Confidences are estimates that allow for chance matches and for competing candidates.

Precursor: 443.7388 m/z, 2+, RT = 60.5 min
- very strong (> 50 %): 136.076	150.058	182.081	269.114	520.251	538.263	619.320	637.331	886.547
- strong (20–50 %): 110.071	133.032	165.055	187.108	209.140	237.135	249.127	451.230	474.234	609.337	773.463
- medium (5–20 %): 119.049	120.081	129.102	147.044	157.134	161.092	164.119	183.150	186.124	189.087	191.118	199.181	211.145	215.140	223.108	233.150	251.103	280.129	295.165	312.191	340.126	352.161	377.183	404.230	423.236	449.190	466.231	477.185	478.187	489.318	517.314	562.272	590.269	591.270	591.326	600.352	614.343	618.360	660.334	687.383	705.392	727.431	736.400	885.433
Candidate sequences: {"GKAFLTSY": "99%"}
Molecular formula: C42H63N9O12
Theoretical neutral mass: 885.4596 Da
Intensity explained: 22%
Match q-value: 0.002
Protein: Metal regulatory transcription factor 1 (MTF1, Q14872)
Position in protein: 178-185
Species: Homo sapiens
Observed mass: 885.463 Da
Stretches of unproven order: G1-K2, A3-F4
Fragment ions: 120.081 [Imm-F], 136.076 [Imm-Y], 182.081 [y1+], 186.124 [b2+], 251.103 [y2-H2O+], 269.114 [y2+], 404.230 [b4+], 489.318 [a5+], 517.314 [b5+], 600.352 [b6-H2O+], 618.360 [b6+], 687.383 [b7-H2O+], 705.392 [b7+]

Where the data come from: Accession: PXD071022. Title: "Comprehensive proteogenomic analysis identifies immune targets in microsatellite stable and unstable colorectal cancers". Sampled organism(s): Homo sapiens. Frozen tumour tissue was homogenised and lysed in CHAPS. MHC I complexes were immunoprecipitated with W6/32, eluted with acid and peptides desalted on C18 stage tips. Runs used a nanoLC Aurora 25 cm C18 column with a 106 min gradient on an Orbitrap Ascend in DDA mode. The sample: material: primary tumor tissue (colon); clinical group: colorectal adenocarcinoma; extract: HLA class I peptides (W6/32 immunoprecipitation). These peptides were analyzed without prior protease digestion. The spectra were recorded on Orbitrap Ascend.